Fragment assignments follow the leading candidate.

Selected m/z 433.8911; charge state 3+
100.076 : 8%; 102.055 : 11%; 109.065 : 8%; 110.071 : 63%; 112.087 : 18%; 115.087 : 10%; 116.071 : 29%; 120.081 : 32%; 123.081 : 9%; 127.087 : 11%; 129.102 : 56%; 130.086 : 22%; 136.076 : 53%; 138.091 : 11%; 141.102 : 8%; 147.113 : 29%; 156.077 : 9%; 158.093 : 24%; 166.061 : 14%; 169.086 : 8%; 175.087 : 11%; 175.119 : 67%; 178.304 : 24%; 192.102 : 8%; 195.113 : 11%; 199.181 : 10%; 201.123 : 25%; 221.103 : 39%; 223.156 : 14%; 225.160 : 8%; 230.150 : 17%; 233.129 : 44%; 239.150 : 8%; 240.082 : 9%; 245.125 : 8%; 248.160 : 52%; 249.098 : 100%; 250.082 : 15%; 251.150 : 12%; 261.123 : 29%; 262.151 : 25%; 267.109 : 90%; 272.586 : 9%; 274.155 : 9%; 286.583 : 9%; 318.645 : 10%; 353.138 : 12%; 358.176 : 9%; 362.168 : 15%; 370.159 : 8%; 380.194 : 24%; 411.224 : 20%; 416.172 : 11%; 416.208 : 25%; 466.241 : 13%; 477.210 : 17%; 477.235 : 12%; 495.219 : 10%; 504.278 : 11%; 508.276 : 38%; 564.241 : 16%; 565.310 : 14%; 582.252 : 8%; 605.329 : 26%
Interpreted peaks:
| m/z | ion |
|---|---|
| 147.113 | y1 |
| 248.160 | y2 |
| 411.224 | y3 |
| 508.276 | y4 |
| 605.329 | y5 |
| 267.109 | b2 |
| 380.194 | b3 |
| 495.219 | b4 |
| 582.252 | b5 |
| 129.102 | y1-H2O |
| 130.086 | y1-NH3 |
| 230.150 | y2-H2O |
| 116.071 | y2-NH3²⁺ |
| 249.098 | b2-H2O |
| 477.210 | b4-H2O |
| 564.241 | b5-H2O |
| 102.055 | a1 |
| 195.113 | PP internal |
| 201.123 | SL internal |
| 223.156 | HI-CO internal |
| 233.129 | PY-CO internal |
| 251.150 | HI internal |
| 261.123 | PY internal |
| 358.176 | PPY internal |
| 362.168 | PYT internal |
| 110.071 | H immonium |
| 136.076 | Y immonium |
Candidate sequences:
  EHIDSLPPYTK (prob. 99%)
Formula: C59H90N14O19
Theoretical neutral mass: 1298.6507 Da
Precursor mass error: +0.6 ppm
Matched intensity: 61%
Bond coverage: 9 of 10
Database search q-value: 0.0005
Measured neutral mass: 1298.651 Da

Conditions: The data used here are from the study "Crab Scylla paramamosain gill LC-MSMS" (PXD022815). Sample organism: Scylla paramamosain. Peptides were produced with trypsin as the protease. Fragmentation was carried out by HCD, with Orbitrap Fusion Lumos as the instrument.